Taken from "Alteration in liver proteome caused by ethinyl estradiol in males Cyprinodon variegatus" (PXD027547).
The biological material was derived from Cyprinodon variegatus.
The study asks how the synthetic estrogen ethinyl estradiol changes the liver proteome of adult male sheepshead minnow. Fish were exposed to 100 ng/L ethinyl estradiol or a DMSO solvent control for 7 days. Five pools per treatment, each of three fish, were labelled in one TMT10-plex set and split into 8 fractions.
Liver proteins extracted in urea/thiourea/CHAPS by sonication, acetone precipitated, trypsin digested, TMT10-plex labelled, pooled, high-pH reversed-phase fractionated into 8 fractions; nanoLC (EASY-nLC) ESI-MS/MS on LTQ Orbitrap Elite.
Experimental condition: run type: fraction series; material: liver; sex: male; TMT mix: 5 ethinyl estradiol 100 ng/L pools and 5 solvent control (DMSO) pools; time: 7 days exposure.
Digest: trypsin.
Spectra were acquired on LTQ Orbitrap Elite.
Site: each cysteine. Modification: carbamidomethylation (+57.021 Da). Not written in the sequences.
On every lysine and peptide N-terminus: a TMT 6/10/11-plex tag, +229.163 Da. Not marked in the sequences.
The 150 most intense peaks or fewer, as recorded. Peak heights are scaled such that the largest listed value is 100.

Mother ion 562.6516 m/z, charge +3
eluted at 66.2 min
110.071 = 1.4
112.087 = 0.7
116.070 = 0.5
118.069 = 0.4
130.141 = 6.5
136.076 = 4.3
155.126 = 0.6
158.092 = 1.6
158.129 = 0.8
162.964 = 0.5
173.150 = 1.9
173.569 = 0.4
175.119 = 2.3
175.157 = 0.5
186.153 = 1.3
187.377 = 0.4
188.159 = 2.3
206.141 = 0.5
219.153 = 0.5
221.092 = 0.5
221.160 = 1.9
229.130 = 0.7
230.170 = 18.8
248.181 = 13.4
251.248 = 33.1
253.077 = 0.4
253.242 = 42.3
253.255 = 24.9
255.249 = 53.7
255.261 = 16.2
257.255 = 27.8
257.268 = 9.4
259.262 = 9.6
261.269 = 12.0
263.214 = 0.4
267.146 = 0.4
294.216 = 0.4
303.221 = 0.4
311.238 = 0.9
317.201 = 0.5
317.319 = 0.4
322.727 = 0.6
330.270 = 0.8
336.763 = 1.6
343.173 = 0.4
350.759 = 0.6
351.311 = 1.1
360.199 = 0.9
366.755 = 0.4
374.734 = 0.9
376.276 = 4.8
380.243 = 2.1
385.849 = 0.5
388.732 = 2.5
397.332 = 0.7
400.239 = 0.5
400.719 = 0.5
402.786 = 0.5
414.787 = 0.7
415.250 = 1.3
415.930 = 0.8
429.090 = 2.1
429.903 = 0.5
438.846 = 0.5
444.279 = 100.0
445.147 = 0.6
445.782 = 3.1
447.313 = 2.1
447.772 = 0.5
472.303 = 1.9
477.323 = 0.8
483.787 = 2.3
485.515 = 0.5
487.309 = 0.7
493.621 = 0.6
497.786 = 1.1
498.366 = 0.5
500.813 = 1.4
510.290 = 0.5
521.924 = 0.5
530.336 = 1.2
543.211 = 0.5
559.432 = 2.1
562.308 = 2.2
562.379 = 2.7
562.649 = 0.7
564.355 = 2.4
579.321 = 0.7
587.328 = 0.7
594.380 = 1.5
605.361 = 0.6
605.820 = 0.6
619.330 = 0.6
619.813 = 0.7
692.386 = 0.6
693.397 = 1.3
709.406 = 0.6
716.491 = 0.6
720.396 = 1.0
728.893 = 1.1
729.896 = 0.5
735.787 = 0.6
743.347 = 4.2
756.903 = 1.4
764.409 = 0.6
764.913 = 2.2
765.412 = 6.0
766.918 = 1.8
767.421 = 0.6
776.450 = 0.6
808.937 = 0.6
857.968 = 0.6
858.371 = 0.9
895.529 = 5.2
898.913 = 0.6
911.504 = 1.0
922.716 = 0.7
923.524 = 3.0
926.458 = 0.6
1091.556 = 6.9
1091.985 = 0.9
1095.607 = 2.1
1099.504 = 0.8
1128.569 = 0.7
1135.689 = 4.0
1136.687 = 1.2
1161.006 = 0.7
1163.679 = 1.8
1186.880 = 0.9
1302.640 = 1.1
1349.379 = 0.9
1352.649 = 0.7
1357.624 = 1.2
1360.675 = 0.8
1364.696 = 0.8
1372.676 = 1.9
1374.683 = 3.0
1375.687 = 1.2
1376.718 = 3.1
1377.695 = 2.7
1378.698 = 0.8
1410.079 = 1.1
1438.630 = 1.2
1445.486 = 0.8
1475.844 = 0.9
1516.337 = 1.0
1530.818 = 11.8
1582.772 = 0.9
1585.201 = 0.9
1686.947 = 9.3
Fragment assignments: tag ion = 230.17, reporter = 130.14, Y immonium = 136.08, y7+ = 743.35, a6+ = 1135.69, y1+ = 175.12, a1+ = 559.43, b4++ = 472.30, b6+ = 1163.68, y1-NH3+ = 158.09, b5++ = 500.81, a6+ iso1 = 1136.69, y4+ = 360.20, y8+ = 858.37, y2-NH3+ = 229.13, R-NH3 immonium = 112.09, precursor+++ = 562.65, b3++ = 414.79, b2++ = 350.76, b8++ = 692.39, y4-NH3+ = 343.17, b1++ = 294.22
Peptide call: KLQDGYYGGAR
How sure: very likely, 90%
Alternative assignments: none
Share of listed intensity explained: 10%
Bond coverage: 9 of 10